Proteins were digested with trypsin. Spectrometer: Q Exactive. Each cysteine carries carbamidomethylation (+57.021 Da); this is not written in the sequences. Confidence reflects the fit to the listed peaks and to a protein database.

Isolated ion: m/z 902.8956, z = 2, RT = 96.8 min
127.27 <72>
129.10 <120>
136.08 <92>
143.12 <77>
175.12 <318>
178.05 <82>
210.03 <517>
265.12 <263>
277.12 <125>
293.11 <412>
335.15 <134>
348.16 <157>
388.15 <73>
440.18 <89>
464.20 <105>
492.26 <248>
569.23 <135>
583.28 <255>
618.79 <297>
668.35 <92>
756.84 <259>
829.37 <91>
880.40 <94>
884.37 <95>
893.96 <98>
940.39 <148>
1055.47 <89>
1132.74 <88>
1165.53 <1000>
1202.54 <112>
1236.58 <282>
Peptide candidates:
  YEFEAPKFDVDECR (99%)
Mods: only the fixed ones; Molecular formula: C80H113N19O27S; Calculated mass: 1803.7774 Da; Precursor mass error: -0.4 ppm; Matched intensity: 68%; Backbone bonds with an ion: 8 of 13; Observed mass: 1803.777 Da
Identified fragments: {"175.12": "y1", "335.15": "y2", "464.20": "y3", "940.39": "y7", "1165.53": "y9", "583.28": "y9^2", "1236.58": "y10", "618.79": "y10^2", "756.84": "y12^2", "293.11": "b2", "440.18": "b3", "569.23": "b4", "265.12": "a2", "277.12": "internal-EF", "348.16": "internal-FEA", "136.08": "imm(Y)"}